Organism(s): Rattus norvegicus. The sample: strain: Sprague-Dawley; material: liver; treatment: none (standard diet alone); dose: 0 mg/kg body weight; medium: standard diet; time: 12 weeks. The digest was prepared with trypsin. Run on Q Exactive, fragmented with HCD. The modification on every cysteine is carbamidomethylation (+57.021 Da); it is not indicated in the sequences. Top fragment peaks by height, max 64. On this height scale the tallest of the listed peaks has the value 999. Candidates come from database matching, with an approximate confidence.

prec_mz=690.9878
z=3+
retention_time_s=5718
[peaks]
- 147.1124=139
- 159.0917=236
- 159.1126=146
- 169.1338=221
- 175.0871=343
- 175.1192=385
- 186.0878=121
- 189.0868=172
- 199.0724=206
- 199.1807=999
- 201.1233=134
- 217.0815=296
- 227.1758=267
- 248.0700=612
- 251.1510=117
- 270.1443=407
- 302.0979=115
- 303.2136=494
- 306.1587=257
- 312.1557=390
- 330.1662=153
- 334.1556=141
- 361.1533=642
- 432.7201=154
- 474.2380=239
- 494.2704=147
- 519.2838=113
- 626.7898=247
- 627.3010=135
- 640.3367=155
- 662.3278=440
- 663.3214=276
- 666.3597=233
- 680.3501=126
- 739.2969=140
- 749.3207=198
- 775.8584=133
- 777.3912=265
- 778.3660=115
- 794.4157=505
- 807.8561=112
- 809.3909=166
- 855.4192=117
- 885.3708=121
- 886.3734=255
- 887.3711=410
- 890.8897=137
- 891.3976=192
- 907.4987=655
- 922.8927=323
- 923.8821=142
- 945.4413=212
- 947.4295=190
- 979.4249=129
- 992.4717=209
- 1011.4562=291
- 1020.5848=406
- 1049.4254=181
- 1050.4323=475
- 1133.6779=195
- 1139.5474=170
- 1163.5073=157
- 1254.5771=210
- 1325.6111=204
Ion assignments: 175.1192 = y1 +R | 494.2704 = y4 +FAT | 680.3501 = y5 +W | 809.3909 = y6 +E | 1011.4562 = y8 +SD | 1139.5474 = y9 +K | 1254.5771 = y10 +D | 1325.6111 = y11 +A | 807.8561 = y14^2 +AM(ox)A | 922.8927 = y16^2 +DD | 979.4249 = y17^2 +L | 227.1758 = b2 +LL | 890.8897 = y16-CH4SO^2 | 947.4295 = y17-CH4SO^2 | 199.1807 = a2 | 302.0979 = internal DDA | 159.0917 = immonium W | 891.3976 = y16-CH4SO^2 iso1
ID: LLDDAM(ox)AADKSDEWFATR (prob. 99%)
Modified residues: oxidation on M6
Molecular formula: C89H135N23O32S
Monoisotopic mass: 2069.9364 Da
Bond coverage: 11 of 17
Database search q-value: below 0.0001
Observed mass: 2069.942 Da
Residues whose order the peaks leave open: A5-A7, S11-D12, F15-T17
Likely interfering peptide: SCLLLQFTDKR (2+, m/z 690.87): 248.0700 = b2 | 303.2136 = y2 | 361.1533 = b3 | 474.2380 = b4 | 666.3597 = y5 | 794.4157 = y6 | 907.4987 = y7 | 1020.5848 = y8